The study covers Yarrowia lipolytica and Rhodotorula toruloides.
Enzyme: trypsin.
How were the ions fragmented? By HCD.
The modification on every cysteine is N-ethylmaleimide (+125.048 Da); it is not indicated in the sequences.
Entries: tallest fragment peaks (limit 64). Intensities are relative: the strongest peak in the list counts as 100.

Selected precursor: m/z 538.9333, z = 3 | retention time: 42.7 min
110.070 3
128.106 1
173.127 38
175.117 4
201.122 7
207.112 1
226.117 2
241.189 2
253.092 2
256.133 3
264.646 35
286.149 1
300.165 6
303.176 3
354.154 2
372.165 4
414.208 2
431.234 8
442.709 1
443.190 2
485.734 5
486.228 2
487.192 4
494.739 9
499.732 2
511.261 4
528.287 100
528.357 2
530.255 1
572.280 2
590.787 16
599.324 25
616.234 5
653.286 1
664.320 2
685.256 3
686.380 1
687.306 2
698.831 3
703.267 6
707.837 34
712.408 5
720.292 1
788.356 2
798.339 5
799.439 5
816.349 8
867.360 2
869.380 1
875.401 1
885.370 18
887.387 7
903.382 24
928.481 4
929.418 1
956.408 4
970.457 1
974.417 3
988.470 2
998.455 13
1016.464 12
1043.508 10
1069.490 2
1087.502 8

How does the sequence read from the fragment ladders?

Precursor m/z = 538.9333, charge = 3+, neutral mass = 1613.778 Da.

y ions read from the C-terminal end; the starting point is water plus a proton (19.018):
y1 175.117: +156.099 = R
y2 303.176: +128.059 = Q
y3 431.234: +128.058 = Q
y4 528.287: +97.053 = P
y5 599.324: +71.037 = A
y6 712.408: +113.084 = L/I
y7 799.439: +87.031 = S
y8 928.481: +129.042 = E
y9 1043.508: +115.027 = D
Whole peptide (MH+) minus the last y ion: 571.28 = unidentified residues

b-ion series, N-terminus onward, starting at 1.007 (a proton):
b2 201.122: +200.115 = a gap that fits L/I + S, or T + V (order open)
b 572.280: +371.158 = unidentified residues
b 687.306: +115.026 = D
b 816.349: +129.043 = E
b 903.382: +87.033 = S
b 1016.464: +113.082 = L/I
b 1087.502: +71.038 = A

Partial sequence: [200.115 Da][371.158 Da]DESLAPQQR. L is written for L/I.

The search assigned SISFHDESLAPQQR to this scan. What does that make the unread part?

200.115 = SI (calculated 200.116)
371.158 = SFH (calculated 371.159)
The peptide's calculated mass is 1613.780 Da.

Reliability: very high, 99%
Interpreted peaks:
y_4: 528.287
a_2: 173.127
y_4++: 264.646
y_12++: 707.837
y_5: 599.324
b_8: 903.382
b_8-H2O: 885.370
y_10++: 590.787
b_9-H2O: 998.455
b_9: 1016.464
y_9: 1043.508
b_7: 816.349
y_3: 431.234
b_10: 1087.502
b_2: 201.122
y_5++: 300.165
y_6: 712.408
y_7: 799.439
b_7-H2O: 798.339
internal-SFH: 372.165
y_8: 928.481
y_4-NH3: 511.261
y_1: 175.117
internal-SFHD: 487.192
y_2: 303.176
H immonium: 110.070
y_4-NH3++: 256.133
y_12-H2O++: 698.831
a_7: 788.356
internal-HD: 253.092
b_10-H2O: 1069.490
a_9: 988.470
b_8-H2O++: 443.190
internal-PQ: 226.117
b_5: 572.280
y_11++: 664.320
y_3-NH3: 414.208
internal-SFH-H2O: 354.154
b_9-H2O++: 499.732
b_6: 687.306
y_2-NH3: 286.149